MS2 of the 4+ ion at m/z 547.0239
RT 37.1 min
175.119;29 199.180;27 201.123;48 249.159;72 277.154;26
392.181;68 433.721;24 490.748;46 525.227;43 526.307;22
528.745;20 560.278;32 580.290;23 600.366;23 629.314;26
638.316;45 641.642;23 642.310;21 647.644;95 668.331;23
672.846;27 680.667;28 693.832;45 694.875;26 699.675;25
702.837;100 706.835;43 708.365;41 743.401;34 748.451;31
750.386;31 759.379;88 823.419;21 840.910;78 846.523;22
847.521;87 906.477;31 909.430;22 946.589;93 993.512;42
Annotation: 600.366 (y5); 638.316 (y10^2+); 702.837 (y11^2+ +E); 759.379 (y12^2+ +I); 840.910 (y13^2+ +Y); 277.154 (b2 +LY); 392.181 (b3 +D); 668.331 (b5 +LY); 629.314 (y10-H2O^2+); 693.832 (y11-H2O^2+); 249.159 (a2)
Plausible peptides:
#1 LYDLYIEEC[Carbamidomethyl]EKEPEVKK (90%)
Molecular formula: C98H153N21O33S | Theoretical neutral mass: 2184.0660 Da | Error: +0.2 ppm | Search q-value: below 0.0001 | Observed mass: 2184.066 Da | Stretches of unproven order: L1-Y2, E8-E12, P13-K17

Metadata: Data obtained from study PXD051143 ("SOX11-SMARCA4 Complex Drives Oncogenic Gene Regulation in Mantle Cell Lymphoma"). The sample comes from Homo sapiens. Proximity labeling (BioID2) was used to identify nuclear proteins that interact with the SOX11 transcription factor in a mantle cell lymphoma cell line. Cells expressing doxycycline-inducible BioID2-SOX11 fusion or BioID2 alone were biotin-labelled, and biotinylated nuclear proteins were pulled down with streptavidin, with three biological replicates per condition. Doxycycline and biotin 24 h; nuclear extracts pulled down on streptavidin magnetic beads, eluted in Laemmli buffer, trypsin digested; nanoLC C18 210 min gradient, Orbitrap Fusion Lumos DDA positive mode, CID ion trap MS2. Sample conditions: strain: JVM2; material: nuclear protein extract; genotype: BioID2-SOX11 fusion; treatment: doxycycline 0.1 ug/mL and biotin 50 uM; time: 24 h; extract: streptavidin pull-down of biotinylated proteins. Protease: trypsin. Mass spectrometer: Orbitrap Fusion Lumos. Fragmentation method: HCD.